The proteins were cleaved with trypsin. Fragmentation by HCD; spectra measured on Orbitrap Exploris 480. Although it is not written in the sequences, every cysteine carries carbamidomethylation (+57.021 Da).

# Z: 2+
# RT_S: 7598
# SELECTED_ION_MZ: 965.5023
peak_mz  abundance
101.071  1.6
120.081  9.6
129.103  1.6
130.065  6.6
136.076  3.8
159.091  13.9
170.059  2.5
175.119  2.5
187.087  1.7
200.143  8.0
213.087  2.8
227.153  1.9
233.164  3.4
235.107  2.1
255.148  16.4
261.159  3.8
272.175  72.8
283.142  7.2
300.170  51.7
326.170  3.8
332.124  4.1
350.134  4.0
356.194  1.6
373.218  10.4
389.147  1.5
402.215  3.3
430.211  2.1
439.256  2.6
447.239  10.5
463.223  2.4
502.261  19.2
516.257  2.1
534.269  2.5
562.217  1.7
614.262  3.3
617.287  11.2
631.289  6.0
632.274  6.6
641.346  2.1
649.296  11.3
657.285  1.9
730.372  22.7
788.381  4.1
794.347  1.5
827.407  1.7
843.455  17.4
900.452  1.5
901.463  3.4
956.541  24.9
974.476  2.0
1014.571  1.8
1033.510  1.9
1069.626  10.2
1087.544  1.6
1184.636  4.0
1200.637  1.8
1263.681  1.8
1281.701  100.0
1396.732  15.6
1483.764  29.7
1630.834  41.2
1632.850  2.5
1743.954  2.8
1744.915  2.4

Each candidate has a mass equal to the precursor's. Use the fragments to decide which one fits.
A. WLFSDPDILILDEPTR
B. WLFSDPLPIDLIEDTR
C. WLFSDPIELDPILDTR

Candidate A, WLFSDPDILILDEPTR.

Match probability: 99%
Annotation:
ion	m/z
imm(F)	120.081
imm(W)	159.091
y1	175.119
internal DP	213.087
internal LF-CO	233.164
internal FS	235.107
internal LF	261.159
a2	272.175
b2	300.170
internal PDI	326.170
internal FSD-H2O	332.124
internal FSD	350.134
y3-NH3	356.194
y3	373.218
internal PDIL	439.256
b3	447.239
y4	502.261
b4-H2O	516.257
b4	534.269
y5	617.287
b5-H2O	631.289
b5	649.296
y6	730.372
y7	843.455
y8	956.541
y9	1069.626
b9	1087.544
y10	1184.636
b10	1200.637
y11-H2O	1263.681
y11	1281.701
y12	1396.732
y13	1483.764
y14	1630.834